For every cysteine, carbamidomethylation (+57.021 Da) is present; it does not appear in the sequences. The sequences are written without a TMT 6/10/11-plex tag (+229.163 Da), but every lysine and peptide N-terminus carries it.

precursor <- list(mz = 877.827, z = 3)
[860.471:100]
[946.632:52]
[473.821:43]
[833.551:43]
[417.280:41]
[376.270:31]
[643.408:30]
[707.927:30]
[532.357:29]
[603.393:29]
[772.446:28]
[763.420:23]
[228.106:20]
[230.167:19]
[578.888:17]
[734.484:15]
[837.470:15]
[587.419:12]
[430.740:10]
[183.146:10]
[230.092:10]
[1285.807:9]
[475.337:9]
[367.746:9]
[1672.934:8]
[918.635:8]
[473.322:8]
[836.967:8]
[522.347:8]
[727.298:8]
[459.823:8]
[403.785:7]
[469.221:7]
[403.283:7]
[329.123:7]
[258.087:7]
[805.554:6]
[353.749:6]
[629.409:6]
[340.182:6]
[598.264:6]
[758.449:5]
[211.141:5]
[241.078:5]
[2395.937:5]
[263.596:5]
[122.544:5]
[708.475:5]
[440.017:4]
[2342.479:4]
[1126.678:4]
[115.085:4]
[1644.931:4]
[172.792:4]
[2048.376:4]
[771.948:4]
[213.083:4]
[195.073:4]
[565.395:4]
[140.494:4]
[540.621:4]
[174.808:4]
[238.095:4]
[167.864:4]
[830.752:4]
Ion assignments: 376.27 is y(1) +K, 475.34 is y(2) +V, 532.36 is y(3) +G, 603.39 is y(4) +A, 763.42 is y(5) +C, 860.47 is y(6) +P, 430.74 is y(6)(2+), 587.42 is b(1) +K, 734.48 is b(2) +F, 367.75 is b(2)(2+), 833.55 is b(3) +V, 417.28 is b(3)(2+), 946.63 is b(4) +I, 473.82 is b(4)(2+), 522.35 is b(5)(2+) +P, 578.89 is b(6)(2+) +L, 1285.81 is b(7) +E, 643.41 is b(7)(2+), 707.93 is b(8)(2+) +E, 772.45 is b(9)(2+) +E, 1672.93 is b(10) +E, 836.97 is b(10)(2+), 805.55 is a(3), 918.64 is a(4), 1644.93 is a(10), 183.15 is int IP-CO, 211.14 is int IP, 230.09 is int PC-CO, 258.09 is int PC, 329.12 is int PCA, 340.18 is int PLE, 469.22 is int PLEE, 598.26 is int PLEEE, 727.30 is int PLEEEE, 230.17 is whole tag, 837.47 is b(10)(2+) M+1
Interpretation: KFVIPLEEEEVPCAGVK
Confidence: very high
Competing matches: nothing close
PTMs: only the fixed ones | Molecular formula: C112[13C]12H202N23[15N]3O33S | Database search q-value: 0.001 | Source protein: DNA excision repair protein ERCC-1 (Ercc1, P07903) | Species: Mus musculus

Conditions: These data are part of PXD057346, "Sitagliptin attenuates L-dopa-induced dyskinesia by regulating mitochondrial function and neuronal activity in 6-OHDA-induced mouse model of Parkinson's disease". The sample originates from Mus musculus. The protein sample was treated with trypsin for digestion. Acquisition: HCD on Orbitrap Exploris 240.